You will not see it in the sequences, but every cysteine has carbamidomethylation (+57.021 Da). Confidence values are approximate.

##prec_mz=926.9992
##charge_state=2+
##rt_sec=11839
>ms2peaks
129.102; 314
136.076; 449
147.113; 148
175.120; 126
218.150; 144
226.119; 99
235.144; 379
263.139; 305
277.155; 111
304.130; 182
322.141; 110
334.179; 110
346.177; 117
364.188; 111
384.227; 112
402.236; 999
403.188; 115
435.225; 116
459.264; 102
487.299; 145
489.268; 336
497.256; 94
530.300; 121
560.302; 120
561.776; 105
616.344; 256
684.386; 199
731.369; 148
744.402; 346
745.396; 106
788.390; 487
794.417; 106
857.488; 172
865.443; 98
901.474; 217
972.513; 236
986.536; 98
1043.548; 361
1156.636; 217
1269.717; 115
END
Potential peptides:
#1 YVASYLLAALGGNASPSAK (confidence 99%)
Chemical formula: C84H133N21O26
Calculated mass: 1851.9731 Da
Error: +5.8 ppm
Share of listed intensity explained: 72%
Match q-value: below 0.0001
Protein match: Large ribosomal subunit protein P2 (RPLP2, A0ABI7W5F3)
Protein positions: 3-21
Species: Felis catus
Measured neutral mass: 1851.984 Da
Annotated peaks: 147.113 y1; 218.150 y2; 402.236 y4; 489.268 y5; 560.302 y6; 731.369 y8; 788.390 y9; 901.474 y10; 972.513 y11; 1043.548 y12; 1156.636 y13; 1269.717 y14; 263.139 b2; 334.179 b3; 129.102 y1-H2O; 384.227 y4-H2O; 235.144 a2; 277.155 internal YL; 304.130 internal ASY-H2O; 322.141 internal ASY; 346.177 internal SYL-H2O; 364.188 internal SYL; 435.225 internal ASYL; 136.076 immonium Y

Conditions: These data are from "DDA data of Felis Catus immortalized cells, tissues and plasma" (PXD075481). The specimen is from Felis catus. Sample conditions: material: brain tissue; health: healthy. Cleavage enzyme: trypsin. Measured on Q Exactive HF (HCD).